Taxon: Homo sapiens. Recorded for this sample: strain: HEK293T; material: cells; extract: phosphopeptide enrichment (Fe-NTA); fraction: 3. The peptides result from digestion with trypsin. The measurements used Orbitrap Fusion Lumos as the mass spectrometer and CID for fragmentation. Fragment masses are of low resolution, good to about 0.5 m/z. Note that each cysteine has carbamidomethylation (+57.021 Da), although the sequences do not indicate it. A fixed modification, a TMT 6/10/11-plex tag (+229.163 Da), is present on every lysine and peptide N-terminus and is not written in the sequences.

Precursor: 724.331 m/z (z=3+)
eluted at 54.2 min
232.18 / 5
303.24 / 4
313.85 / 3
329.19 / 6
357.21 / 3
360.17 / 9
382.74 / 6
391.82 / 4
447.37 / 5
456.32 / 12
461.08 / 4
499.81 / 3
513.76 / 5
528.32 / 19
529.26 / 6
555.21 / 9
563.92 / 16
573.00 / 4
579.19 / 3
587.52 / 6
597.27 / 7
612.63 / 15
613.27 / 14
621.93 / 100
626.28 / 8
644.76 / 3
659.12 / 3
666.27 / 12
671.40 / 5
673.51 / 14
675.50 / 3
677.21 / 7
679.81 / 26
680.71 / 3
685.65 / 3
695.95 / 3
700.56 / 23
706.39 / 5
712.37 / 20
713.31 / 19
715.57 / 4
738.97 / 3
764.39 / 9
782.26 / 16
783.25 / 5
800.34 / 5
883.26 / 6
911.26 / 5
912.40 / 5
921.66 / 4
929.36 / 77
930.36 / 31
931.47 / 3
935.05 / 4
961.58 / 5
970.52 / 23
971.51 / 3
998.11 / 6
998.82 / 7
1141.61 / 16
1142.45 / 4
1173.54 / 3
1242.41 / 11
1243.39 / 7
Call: VPEASSEPFDTSS(ph)PQAGR
Chance of being right: 0.95
Not ruled out: nothing close
Mods: phosphorylation on S13; Intensity explained: 57%; Bond coverage: 13 of 17; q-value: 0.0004; Protein match: Zinc fingers and homeoboxes protein 3 (ZHX3, Q9H4I2); Location: 934-951
Annotation: 232.18 y2+; 303.24 y3+; 528.32 y5+; 782.26 y7+; 883.26 y8+; 499.81 y9++; 1242.41 y11+; 621.93 y11++; 329.19 b1+; 555.21 b3+; 626.28 b4+; 800.34 b6+; 929.36 b7+; 1173.54 b9+; 644.76 b10++; 738.97 b12++; 970.52 b16++; 998.82 b17++; 597.27 y6-H3PO4+; 612.63 y11-H2O++; 764.39 y14-H2O++; 529.26 y5+ M+1; 783.25 y7+ M+1; 930.36 b7+ M+1; 1243.39 y11+ M+1